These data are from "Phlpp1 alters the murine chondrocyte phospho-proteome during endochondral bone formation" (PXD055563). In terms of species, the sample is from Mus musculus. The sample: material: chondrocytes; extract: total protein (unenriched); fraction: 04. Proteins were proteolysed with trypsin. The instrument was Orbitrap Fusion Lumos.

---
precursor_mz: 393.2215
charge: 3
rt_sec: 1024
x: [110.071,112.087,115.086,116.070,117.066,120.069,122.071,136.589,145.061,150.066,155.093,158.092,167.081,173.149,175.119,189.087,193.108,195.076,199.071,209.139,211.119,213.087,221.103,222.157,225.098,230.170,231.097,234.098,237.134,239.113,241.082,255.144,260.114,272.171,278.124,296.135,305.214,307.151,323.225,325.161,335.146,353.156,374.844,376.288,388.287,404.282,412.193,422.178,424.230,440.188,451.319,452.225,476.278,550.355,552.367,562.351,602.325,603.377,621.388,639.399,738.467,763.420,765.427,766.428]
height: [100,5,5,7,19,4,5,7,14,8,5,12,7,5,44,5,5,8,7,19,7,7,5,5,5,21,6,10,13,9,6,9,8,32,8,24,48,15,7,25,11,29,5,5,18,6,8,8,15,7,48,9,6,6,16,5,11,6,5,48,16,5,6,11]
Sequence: SGGTHVSTK[+304.2071], 0.99
Molecular formula: C43[13C]7H85N13[15N]2O17; Share of listed intensity explained: 46%; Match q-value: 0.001; Species: Mus musculus; Neutral mass: 1176.643 Da; Stretches of unproven order: S1-G2, G3-H5
Peak assignments:
110.07  immonium H
117.07  a2
145.06  b2
278.12  int GTH-H2O
296.14  int GTH
305.21  intact tag
353.16  int GGTH
412.19  a5
422.18  b5-H2O
440.19  b5
451.32  y1
552.37  y2
621.39  y3-H2O
639.40  y3
738.47  y4